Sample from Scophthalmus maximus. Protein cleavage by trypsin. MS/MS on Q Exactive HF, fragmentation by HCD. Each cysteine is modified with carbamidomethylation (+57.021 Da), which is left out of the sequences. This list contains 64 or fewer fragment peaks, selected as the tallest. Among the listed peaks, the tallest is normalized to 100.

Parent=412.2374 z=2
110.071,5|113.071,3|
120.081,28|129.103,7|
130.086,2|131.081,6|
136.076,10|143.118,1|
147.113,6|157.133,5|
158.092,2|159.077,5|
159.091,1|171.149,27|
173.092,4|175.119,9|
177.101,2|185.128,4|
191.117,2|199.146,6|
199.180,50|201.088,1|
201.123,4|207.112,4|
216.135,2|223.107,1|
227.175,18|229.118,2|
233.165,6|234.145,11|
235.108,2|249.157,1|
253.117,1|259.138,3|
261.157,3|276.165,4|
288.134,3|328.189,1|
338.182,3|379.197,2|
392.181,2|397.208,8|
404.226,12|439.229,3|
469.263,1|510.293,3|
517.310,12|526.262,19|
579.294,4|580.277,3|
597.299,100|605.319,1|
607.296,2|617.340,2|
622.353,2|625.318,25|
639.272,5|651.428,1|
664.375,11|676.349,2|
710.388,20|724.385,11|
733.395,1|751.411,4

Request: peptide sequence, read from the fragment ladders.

The precursor ion (m/z 412.2374, charge 2+) has a neutral mass of 822.460 Da.

y series, C-terminal end first, starting from the mass of water plus a proton (19.018):
y1 175.119: +156.101 = R
y2 276.165: +101.046 = T
y3 439.229: +163.064 = Y
y4 526.262: +87.033 = S
y5 597.299: +71.037 = A
y6 710.388: +113.089 = L/I
End of the y ladder to MH+: 113.08 = L/I

It matches LLASYTR, which is 822.460 Da by calculation. The ladders do not distinguish L from I.

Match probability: 0.99
Peak labels: AS-CO internal = 131.081, imm. Y = 136.076, LA-CO internal = 157.133, y1-NH3 = 158.092, AS internal = 159.077, y1 = 175.119, LA internal = 185.128, a2 = 199.180, b2 = 227.175, y2-NH3 = 259.138, y2 = 276.165, y3 = 439.229, y4 = 526.262, y5-H2O = 579.294, y5-NH3 = 580.277, y5 = 597.299, y6 = 710.388